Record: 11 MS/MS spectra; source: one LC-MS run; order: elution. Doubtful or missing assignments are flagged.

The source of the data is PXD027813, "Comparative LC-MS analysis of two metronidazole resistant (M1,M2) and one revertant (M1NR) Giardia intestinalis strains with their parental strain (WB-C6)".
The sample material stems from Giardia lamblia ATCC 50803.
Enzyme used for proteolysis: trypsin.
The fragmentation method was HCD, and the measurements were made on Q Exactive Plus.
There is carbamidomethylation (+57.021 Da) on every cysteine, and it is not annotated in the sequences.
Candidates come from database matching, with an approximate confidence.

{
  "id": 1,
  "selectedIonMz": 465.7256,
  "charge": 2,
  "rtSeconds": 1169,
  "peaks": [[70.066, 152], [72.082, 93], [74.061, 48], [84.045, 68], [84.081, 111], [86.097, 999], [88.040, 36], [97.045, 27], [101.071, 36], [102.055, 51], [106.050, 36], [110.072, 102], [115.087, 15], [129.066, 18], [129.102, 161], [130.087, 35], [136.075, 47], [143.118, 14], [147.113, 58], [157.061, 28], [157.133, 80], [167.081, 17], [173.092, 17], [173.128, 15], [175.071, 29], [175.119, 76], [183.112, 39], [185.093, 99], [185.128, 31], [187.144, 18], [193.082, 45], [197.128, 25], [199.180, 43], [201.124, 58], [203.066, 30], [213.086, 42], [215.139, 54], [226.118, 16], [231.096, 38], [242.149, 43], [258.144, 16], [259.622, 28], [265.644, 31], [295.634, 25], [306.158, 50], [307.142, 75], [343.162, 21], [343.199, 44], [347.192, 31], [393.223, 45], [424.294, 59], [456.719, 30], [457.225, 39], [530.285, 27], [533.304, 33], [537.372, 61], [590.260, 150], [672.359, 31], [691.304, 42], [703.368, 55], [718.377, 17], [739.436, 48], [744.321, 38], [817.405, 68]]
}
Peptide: EEAAHAFR
Probability: 45%
Ion assignments: 84.045 = Imm-E-H2O; 102.055 = a1; 110.072 = Imm-H; 175.119 = y1; 231.096 = a2; 265.644 = y4^2; 393.223 = y3; 456.719 = precursor-H2O^2; 530.285 = y4; 672.359 = y6

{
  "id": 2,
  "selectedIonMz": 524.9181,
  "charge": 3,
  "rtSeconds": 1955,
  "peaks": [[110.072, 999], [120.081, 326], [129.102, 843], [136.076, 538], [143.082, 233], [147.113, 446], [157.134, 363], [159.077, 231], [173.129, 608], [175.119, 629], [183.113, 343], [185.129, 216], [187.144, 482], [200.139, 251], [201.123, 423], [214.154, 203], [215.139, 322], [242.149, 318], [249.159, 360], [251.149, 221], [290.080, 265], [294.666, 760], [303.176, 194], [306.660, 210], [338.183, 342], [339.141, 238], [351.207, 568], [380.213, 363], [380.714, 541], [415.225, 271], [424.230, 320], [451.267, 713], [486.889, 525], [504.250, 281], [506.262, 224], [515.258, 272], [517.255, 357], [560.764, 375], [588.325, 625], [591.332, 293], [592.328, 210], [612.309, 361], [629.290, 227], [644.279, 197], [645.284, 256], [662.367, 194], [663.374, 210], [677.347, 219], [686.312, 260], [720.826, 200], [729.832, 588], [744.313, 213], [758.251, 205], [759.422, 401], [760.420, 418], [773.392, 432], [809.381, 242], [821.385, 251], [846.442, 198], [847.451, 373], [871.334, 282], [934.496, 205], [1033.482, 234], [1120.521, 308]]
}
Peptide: LSGGHSGCDIHLYR isolated at M+1
Probability: 99%
Cleavages seen: 10 of 13; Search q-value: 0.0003; Protein match: Aminoacyl-histidine dipeptidase (GL50803_008407, A8BS90); Residues: 233-246
Ion assignments: 110.072 = Imm-H; 136.076 = Imm-Y; 173.129 = a2; 175.119 = y1; 183.113 = b2-H2O; 201.123 = b2; 251.149 = internal IH; 294.666 = y4^2; 338.183 = y2; 339.141 = internal SGGH; 351.207 = y5^2; 451.267 = y3; 486.889 = y13^3; 560.764 = y9^2; 588.325 = y4; 629.290 = y10^2; 686.312 = y12^2; 720.826 = y13-H2O^2; 729.832 = y13^2; 871.334 = b9; 1033.482 = y8; 1120.521 = y9

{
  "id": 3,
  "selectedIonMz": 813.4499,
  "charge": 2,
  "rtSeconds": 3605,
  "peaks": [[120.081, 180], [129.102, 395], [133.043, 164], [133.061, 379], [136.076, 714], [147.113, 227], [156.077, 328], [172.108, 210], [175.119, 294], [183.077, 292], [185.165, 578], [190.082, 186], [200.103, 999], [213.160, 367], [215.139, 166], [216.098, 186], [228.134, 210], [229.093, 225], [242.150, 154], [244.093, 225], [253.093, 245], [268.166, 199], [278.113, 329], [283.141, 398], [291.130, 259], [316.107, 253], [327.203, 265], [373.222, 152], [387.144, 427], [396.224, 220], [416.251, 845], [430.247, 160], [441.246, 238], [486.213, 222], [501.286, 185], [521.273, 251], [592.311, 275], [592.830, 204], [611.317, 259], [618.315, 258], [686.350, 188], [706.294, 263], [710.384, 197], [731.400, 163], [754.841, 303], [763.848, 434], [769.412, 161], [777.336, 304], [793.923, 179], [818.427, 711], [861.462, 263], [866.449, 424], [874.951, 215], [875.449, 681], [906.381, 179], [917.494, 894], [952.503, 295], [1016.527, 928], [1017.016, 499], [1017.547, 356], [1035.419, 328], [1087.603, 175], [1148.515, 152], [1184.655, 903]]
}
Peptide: VINNPAVVSLSDPATK isolated at M+1
Probability: 99%
Cleavages seen: 10 of 15; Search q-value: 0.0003; Protein match: Rab1a (GL50803_009558, E2RTZ2); Residues: 190-205
Ion assignments: 129.102 = y1-H2O; 147.113 = y1; 185.165 = a2; 213.160 = b2; 268.166 = internal PAV; 283.141 = internal NPA; 327.203 = b3; 416.251 = y4; 441.246 = b4; 521.273 = b5-NH3; 592.311 = b6-NH3; 592.830 = y12^2; 618.315 = y6; 731.400 = y7; 818.427 = y8; 917.494 = y9; 1087.603 = y11; 1184.655 = y12

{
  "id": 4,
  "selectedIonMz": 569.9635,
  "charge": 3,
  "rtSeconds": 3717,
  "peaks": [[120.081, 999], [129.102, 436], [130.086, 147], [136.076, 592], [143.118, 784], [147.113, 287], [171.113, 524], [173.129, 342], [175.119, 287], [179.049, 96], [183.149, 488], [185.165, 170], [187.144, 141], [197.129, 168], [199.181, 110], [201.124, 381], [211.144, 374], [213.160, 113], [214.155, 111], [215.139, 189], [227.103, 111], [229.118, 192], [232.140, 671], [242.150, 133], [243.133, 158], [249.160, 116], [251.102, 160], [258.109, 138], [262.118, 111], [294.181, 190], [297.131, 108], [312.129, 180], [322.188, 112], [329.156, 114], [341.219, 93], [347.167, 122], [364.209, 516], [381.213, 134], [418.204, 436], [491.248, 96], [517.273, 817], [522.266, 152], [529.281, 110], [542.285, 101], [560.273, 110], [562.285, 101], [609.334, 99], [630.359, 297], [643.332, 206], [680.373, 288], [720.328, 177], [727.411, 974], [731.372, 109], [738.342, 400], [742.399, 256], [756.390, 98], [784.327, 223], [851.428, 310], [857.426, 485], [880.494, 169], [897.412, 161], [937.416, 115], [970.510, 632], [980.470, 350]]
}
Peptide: SSHPISELEPLVADGR isolated at M+1
Probability: 99%
Cleavages seen: 11 of 15; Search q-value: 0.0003; Protein match: ABC transporter, ATP-binding protein (GL50803_0017165, A0A644EYL3); Residues: 772-787
Ion assignments: 175.119 = y1; 232.140 = y2; 312.129 = b3; 329.156 = y3-H2O; 347.167 = y3; 364.209 = y7^2; 418.204 = y4; 517.273 = y5; 522.266 = b5; 630.359 = y6; 720.328 = b7-H2O; 727.411 = y7; 738.342 = b7; 851.428 = b8; 980.470 = b9

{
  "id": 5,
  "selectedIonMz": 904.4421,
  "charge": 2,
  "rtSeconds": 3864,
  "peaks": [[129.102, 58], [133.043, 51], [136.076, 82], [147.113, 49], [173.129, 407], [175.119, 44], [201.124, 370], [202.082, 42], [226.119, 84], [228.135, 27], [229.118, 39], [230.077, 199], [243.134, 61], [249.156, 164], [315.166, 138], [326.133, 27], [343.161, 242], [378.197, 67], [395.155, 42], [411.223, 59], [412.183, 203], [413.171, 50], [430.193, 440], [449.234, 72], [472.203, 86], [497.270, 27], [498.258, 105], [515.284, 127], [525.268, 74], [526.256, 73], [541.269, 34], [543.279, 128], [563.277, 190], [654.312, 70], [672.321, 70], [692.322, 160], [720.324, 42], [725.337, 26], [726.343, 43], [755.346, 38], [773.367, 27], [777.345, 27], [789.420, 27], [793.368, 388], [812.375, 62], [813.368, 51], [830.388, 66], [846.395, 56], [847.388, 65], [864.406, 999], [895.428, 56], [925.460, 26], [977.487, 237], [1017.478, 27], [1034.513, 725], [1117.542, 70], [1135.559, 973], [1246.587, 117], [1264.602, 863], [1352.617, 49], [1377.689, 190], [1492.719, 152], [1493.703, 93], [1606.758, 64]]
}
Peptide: SLNDLASEQGYGPGRSR isolated at M+1
Probability: 90%
Cleavages seen: 7 of 16; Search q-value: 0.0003; Protein match: non-specific serine/threonine protein kinase (GL50803_0016034, A8BHW1); Residues: 413-429
Ion assignments: 136.076 = Imm-Y; 173.129 = a2; 175.119 = y1; 201.124 = b2; 202.082 = internal ND-CO; 228.135 = internal LN; 229.118 = internal DL; 230.077 = internal ND; 315.166 = b3; 343.161 = internal LND; 412.183 = b4-H2O; 413.171 = b4-NH3; 430.193 = b4; 515.284 = a5; 525.268 = b5-H2O; 526.256 = b5-NH3; 543.279 = b5; 773.367 = b15^2; 812.375 = b8-H2O; 813.368 = b8-NH3; 830.388 = b8; 895.428 = precursor-NH3^2; 977.487 = y9; 1246.587 = y12-H2O; 1264.602 = y12; 1377.689 = y13; 1492.719 = y14; 1606.758 = y15

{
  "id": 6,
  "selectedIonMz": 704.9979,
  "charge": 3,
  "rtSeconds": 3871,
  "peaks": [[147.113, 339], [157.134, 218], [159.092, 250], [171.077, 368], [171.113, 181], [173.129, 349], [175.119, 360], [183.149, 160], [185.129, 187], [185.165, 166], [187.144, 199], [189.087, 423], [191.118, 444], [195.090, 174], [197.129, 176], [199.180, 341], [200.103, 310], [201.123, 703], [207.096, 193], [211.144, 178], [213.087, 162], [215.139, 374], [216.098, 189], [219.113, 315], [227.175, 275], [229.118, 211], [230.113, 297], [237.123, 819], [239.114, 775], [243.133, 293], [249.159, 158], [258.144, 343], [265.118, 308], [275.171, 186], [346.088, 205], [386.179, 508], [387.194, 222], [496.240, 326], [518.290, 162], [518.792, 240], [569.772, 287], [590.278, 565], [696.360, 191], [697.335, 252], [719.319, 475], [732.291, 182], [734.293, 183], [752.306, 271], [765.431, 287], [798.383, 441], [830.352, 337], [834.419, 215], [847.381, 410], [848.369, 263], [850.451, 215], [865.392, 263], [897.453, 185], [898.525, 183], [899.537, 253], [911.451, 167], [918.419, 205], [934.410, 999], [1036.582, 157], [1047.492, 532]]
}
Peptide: TYTQEELAQLSQEGEEQK isolated at M+2
Probability: 99%
Cleavages seen: 10 of 17; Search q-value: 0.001; Protein match: Dynein intermediate chain (GL50803_0033218, A8BM39); Residues: 722-739
Ion assignments: 147.113 = y1; 237.123 = a2; 258.144 = y2-NH3; 265.118 = b2; 275.171 = y2; 590.278 = y5; 719.319 = y6; 734.293 = b6-H2O; 752.306 = b6; 830.352 = y7-NH3; 847.381 = y7; 848.369 = b7-NH3; 865.392 = b7; 918.419 = b8-H2O; 934.410 = y8; 1047.492 = y9

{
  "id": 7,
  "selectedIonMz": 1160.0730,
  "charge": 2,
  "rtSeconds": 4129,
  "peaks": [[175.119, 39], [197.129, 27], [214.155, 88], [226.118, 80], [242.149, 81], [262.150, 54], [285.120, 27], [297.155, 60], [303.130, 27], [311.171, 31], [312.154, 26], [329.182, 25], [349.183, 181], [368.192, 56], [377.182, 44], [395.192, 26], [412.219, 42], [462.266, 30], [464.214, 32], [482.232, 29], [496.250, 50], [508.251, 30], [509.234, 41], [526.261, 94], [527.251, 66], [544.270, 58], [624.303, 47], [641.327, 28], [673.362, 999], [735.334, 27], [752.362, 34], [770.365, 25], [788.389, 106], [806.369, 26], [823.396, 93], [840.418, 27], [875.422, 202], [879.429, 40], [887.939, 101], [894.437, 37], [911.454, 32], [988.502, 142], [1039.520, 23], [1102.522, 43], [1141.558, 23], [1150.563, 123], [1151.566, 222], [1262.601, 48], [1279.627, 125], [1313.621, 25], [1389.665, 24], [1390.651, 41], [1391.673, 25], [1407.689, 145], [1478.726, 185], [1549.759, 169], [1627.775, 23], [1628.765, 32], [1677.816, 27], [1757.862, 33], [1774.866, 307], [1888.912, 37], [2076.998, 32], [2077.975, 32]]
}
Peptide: QISTNPQAAQQYLSDPNISSR isolated at M+1
Probability: 99%
Cleavages seen: 18 of 20; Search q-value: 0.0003; Protein match: Stress-induced-phosphoprotein 1 (GL50803_0027310, A8BX22); Residues: 553-573
Ion assignments: 175.119 = y1; 214.155 = a2; 226.118 = internal PQ; 242.149 = b2; 262.150 = y2; 285.120 = internal STN-H2O; 297.155 = internal PQA; 303.130 = internal STN; 311.171 = b3-H2O; 312.154 = b3-NH3; 329.182 = b3; 349.183 = y3; 368.192 = internal PQAA; 412.219 = b4-H2O; 462.266 = y4; 496.250 = internal PQAAQ; 526.261 = b5-H2O; 527.251 = b5-NH3; 544.270 = b5; 624.303 = b6-NH3; 641.327 = b6; 673.362 = y6; 752.362 = b7-NH3; 788.389 = y7; 823.396 = b8-NH3; 840.418 = b8; 875.422 = y8; 879.429 = y16-NH3^2; 887.939 = y16^2; 894.437 = b9-NH3; 911.454 = b9; 988.502 = y9; 1039.520 = b10; 1150.563 = precursor-H2O^2; 1151.566 = y10; 1262.601 = y11-NH3; 1279.627 = y11; 1313.621 = b12-NH3; 1389.665 = y12-H2O; 1390.651 = y12-NH3; 1407.689 = y12; 1478.726 = y13; 1549.759 = y14; 1627.775 = b15-H2O; 1628.765 = b15-NH3; 1677.816 = y15; 1774.866 = y16; 1888.912 = y17; 2076.998 = y19

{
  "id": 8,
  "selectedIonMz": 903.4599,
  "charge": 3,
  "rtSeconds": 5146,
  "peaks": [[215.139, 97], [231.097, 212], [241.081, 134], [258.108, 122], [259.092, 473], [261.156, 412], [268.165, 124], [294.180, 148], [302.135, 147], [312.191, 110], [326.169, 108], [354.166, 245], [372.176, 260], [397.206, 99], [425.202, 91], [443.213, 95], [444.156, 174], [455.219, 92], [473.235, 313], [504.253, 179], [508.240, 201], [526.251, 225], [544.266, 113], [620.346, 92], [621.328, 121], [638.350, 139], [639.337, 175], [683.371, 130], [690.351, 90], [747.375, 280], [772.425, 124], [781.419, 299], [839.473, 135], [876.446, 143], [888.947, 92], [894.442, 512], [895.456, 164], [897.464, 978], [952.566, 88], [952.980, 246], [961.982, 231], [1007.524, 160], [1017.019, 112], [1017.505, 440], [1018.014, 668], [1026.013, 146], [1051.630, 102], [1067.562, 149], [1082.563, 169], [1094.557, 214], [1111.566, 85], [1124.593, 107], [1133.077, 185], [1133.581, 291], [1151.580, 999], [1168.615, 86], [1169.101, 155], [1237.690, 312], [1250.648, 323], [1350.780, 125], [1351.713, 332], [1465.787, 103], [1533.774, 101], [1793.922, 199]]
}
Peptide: EELATLQEPACDIGEVIRPLPDNK isolated at M+1
Probability: 99%
Cleavages seen: 16 of 23; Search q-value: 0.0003; Protein match: 26S protease regulatory subunit 8 (GL50803_0017106, A8BJ82); Residues: 55-78
Ion assignments: 215.139 = internal TL; 231.097 = a2; 241.081 = b2-H2O; 258.108 = internal QE; 259.092 = b2; 261.156 = y2; 326.169 = internal LPD; 354.166 = b3-H2O; 372.176 = b3; 425.202 = b4-H2O; 443.213 = b4; 444.156 = internal PACD; 473.235 = y4; 526.251 = b5-H2O; 544.266 = b5; 639.337 = b6-H2O; 683.371 = y6; 839.473 = y7; 888.947 = y16-NH3^2; 897.464 = y16^2; 952.566 = y8; 952.980 = y17-H2O^2; 961.982 = y17^2; 1017.019 = y18-H2O^2; 1017.505 = y18-NH3^2; 1018.014 = y18-NH3^2 iso1; 1026.013 = y18^2; 1051.630 = y9; 1082.563 = y19^2; 1133.077 = y20^2; 1133.581 = y20^2 iso1; 1237.690 = y11; 1350.780 = y12; 1465.787 = y13; 1793.922 = y16

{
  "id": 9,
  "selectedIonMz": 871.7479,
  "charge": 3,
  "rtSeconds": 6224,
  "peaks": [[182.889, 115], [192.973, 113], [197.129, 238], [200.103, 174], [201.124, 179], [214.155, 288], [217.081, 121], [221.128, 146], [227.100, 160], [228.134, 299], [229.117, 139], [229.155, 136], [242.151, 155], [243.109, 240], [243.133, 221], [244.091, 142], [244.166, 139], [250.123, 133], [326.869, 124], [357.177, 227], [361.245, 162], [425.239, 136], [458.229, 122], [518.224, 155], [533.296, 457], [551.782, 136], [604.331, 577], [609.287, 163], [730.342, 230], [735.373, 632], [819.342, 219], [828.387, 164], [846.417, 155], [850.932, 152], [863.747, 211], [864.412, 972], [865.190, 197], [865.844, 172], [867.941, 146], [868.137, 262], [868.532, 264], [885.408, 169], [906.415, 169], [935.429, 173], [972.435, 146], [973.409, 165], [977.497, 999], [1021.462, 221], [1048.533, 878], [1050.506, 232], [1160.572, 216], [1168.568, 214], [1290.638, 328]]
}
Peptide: QIDINYGGEQGFNQAIEMAGDTLK isolated at M+1
Probability: 90%
Cleavages seen: 10 of 23; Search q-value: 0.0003
Ion assignments: 200.103 = internal QA; 201.124 = internal ID-CO; 214.155 = a2; 217.081 = internal DT; 228.134 = internal IN; 229.117 = internal ID; 242.151 = b2; 243.109 = internal NQ; 243.133 = internal IE; 244.091 = internal GGE; 357.177 = b3; 361.245 = y3; 533.296 = y5; 604.331 = y6; 730.342 = b6-NH3; 735.373 = y7; 864.412 = y8; 972.435 = b9-H2O; 977.497 = y9; 1048.533 = y10; 1290.638 = y12

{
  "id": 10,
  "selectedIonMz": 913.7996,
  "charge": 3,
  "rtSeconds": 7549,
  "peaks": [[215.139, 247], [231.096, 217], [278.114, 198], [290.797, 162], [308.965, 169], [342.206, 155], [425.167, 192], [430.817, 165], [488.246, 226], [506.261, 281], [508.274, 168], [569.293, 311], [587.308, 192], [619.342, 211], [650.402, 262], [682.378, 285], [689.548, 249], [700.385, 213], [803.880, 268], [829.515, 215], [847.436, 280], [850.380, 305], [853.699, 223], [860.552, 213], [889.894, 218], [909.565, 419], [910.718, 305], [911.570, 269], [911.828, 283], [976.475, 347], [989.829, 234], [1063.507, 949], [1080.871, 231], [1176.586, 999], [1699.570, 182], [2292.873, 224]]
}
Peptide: AVSDLTILTEEYNILSENNIMLDK isolated at M+1
Probability: 90%
Cleavages seen: 8 of 23; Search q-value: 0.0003; Protein match: Uncharacterized protein (GL50803_0017403, A8B8L6); Residues: 928-951
Ion assignments: 215.139 = internal LT; 231.096 = internal TE; 278.114 = internal YN; 488.246 = y4-H2O; 506.261 = y4; 569.293 = b6-H2O; 587.308 = b6; 619.342 = y5; 682.378 = b7-H2O; 700.385 = b7; 847.436 = y7; 976.475 = y8; 1063.507 = y9; 1176.586 = y10

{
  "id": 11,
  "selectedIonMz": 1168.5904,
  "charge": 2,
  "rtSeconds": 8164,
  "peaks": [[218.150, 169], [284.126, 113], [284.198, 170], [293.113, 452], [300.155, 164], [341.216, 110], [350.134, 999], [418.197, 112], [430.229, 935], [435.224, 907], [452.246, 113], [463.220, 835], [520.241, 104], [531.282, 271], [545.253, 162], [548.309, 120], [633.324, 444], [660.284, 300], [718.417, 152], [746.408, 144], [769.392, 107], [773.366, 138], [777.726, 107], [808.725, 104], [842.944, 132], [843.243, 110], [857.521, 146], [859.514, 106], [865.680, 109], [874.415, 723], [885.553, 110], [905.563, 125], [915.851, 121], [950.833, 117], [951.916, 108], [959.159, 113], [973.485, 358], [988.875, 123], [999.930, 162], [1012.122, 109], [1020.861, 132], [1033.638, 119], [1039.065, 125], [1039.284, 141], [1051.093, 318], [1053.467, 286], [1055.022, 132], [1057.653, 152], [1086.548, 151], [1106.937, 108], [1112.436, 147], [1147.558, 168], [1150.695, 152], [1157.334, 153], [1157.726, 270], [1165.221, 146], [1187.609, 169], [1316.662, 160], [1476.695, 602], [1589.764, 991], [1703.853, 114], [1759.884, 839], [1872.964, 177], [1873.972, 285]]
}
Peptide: YEGIIGILCETIVTLDDPDAK isolated at M+1
Probability: 99%
Cleavages seen: 16 of 20; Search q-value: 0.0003; Protein match: AP complex subunit beta (GL50803_0021423, A8B9U8); Residues: 465-485
Ion assignments: 218.150 = y2; 284.126 = internal PDA; 284.198 = internal GII; 293.113 = b2; 300.155 = internal EGI; 341.216 = internal GIIG; 350.134 = b3; 430.229 = y4; 435.224 = a4; 463.220 = b4; 545.253 = y5; 633.324 = b6; 660.284 = y6; 718.417 = a7; 746.408 = b7; 773.366 = y7; 874.415 = y8; 973.485 = y9; 1187.609 = y11; 1316.662 = y12; 1476.695 = y13; 1589.764 = y14; 1759.884 = y16; 1872.964 = y17; 1873.972 = y17 iso1